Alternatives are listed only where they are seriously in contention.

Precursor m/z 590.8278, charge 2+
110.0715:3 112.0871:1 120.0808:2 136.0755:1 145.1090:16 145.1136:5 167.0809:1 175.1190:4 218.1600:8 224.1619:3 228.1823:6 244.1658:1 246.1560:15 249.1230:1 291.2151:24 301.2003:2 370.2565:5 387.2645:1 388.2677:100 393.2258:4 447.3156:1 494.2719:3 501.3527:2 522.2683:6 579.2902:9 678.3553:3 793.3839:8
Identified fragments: 388.2677: y2; 291.2151: y1; 145.1090: tag ion; 246.1560: b1; 579.2902: b4; 218.1600: a1; 793.3839: b6; 522.2683: b3; 370.2565: y2-H2O; 393.2258: b2; 494.2719: a3; 678.3553: b5; 120.0808: immonium F
Top hit: (itraq4)-TFEGVDPK(itraq4), 99%
Modified residues: an iTRAQ 4-plex tag on the N-terminus and an iTRAQ 4-plex tag on K8
Molecular formula: C48[13C]6H85N11[15N]2O16
Precursor error: +2.6 ppm
Intensity explained: 86%
Organism: Mus musculus

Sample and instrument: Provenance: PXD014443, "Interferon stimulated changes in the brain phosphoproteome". The biological source of the sample is Mus musculus. Conditions of this sample: material: primary astrocytes; extract: singly phosphorylated peptides; fraction: 2. The proteins had been digested by trypsin. Run on Q Exactive.